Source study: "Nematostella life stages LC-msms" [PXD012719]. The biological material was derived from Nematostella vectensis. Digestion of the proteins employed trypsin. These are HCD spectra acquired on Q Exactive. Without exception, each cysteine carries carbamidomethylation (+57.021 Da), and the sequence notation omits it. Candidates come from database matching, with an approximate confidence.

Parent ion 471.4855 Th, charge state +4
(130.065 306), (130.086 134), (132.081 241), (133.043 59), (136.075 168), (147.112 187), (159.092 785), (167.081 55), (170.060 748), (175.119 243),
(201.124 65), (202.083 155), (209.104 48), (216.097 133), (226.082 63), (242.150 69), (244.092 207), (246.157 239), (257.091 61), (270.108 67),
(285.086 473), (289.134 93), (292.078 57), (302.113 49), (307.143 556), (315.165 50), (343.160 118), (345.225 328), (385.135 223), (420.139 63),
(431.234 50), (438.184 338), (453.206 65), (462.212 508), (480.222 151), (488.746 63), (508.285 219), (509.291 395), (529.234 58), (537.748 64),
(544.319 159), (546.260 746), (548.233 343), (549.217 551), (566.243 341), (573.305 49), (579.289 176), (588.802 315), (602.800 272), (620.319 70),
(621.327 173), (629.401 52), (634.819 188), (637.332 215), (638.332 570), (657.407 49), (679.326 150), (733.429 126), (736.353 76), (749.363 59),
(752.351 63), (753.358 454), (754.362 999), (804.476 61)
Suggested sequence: NEVHVKPGDDIIQMCK, probability 0.99
Mods: only the fixed ones
Monoisotopic mass: 1881.9077 Da
Share of listed intensity explained: 40%
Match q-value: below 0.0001
From protein: DOMON domain-containing protein (NEMVEDRAFT_v1g93717, A7RU62)
Position in protein: 405-420
Taxon: Nematostella vectensis
Measured neutral mass: 1881.913 Da
Explained peaks:
147.112	y1 +K
307.143	y2 +C
438.184	y3 +M
566.243	y4 +Q
679.326	y5 +I
244.092	b2 +NE
343.160	b3 +V
480.222	b4 +H
579.289	b5 +V
431.234	b8++ +KPG
488.746	b9++ +D
546.260	b10++ +D
602.800	b11++ +I
130.086	y1-NH3
289.134	y2-H2O
548.233	y4-H2O
549.217	y4-NH3
226.082	b2-H2O
462.212	b4-H2O
537.748	b10-NH3++
216.097	a2
315.165	a3
270.108	PGD internal
385.135	PGDD internal
420.139	QMC internal
133.043	imm. C(cam)